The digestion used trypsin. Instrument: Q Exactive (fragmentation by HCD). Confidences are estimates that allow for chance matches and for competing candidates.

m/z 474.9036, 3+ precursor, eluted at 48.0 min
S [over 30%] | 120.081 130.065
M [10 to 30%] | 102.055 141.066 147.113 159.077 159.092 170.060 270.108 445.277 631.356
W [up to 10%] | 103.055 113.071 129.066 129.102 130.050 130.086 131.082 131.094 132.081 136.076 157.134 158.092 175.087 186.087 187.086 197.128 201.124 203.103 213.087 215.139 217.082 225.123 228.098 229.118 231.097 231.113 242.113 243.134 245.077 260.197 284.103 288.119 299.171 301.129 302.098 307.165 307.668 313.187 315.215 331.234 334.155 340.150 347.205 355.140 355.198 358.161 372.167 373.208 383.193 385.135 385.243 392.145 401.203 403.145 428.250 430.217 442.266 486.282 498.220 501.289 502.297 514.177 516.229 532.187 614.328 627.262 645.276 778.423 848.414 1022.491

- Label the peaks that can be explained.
  y1 = 147.113 | y2 = 260.197 | y3 = 331.234 | y4 = 445.277 | y5 = 631.356 | y6 = 778.423 | y8 = 1022.491 | b2 = 159.077 | b3 = 288.119 | b4 = 401.203 | b5 = 516.229 | b6 = 645.276 | y1-H2O = 129.102 | y1-NH3 = 130.086 | y4-NH3 = 428.250 | y5-NH3 = 614.328 | y5-NH3++ = 307.668 | b2-H2O = 141.066 | b3-H2O = 270.108 | b4-H2O = 383.193 | b5-H2O = 498.220 | b6-H2O = 627.262 | a2 = 131.082 | a4 = 373.208 | int NA-CO = 158.092 | int NA = 186.087 | int ID-CO = 201.124 | int TE-CO = 203.103 | int TE-H2O = 213.087 | int EI-CO = 215.139 | int DE-CO = 217.082 | int EI-H2O = 225.123 | int ID = 229.118 | int TE = 231.097 | int EI = 243.134 | int DE = 245.077 | int NAI = 299.171 | int WN = 301.129 | int FW = 334.155 | int EID-H2O = 340.150 | int EID = 358.161 | int WNA = 372.167 | int DEF = 392.145 | imm E = 102.055 | imm F = 120.081 | imm W = 159.092

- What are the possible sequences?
  #1 GTEIDEFWNAIK	0.99

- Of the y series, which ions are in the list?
  y1, y2, y3, y4, y5, y6 and y8.

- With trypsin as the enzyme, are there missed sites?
  None.

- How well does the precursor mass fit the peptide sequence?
  The deviation from the calculated m/z of 474.9015 is +4.4 ppm.

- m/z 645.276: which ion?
  m/z: 645.276 | Ion: b6 | Description: the first 6 residues (GTEIDE), charge 1+